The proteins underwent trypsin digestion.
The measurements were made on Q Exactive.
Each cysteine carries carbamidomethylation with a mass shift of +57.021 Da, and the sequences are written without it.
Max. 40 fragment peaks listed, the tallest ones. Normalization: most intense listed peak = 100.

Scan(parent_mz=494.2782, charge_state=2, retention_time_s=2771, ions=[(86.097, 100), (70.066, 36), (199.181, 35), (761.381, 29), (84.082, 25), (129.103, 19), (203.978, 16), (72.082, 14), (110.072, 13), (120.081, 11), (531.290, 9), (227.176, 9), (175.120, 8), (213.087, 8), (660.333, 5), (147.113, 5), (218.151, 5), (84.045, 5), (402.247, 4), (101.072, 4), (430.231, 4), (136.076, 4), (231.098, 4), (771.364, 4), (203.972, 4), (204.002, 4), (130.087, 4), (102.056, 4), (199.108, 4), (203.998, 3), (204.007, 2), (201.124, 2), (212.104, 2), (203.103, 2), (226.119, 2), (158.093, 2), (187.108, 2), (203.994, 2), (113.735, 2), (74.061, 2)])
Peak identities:
y1 175.120
y3 402.247
y4 531.290
y5 660.333
y6 761.381
b2 227.176
y1-NH3 158.093
a2 199.181
int TE-CO 203.103
int TE-H2O 213.087
int TE 231.098
T immonium 74.061
E-H2O immonium 84.045
L/I immonium 86.097
E immonium 102.056
Shortlist: {"LLTEEINR": "high, 99%"}
Error: +2.2 ppm
Explained intensity: 54%
Cleavages seen: 5 of 7
Neutral mass: 986.542 Da
Residues the ladder does not order: I6-N7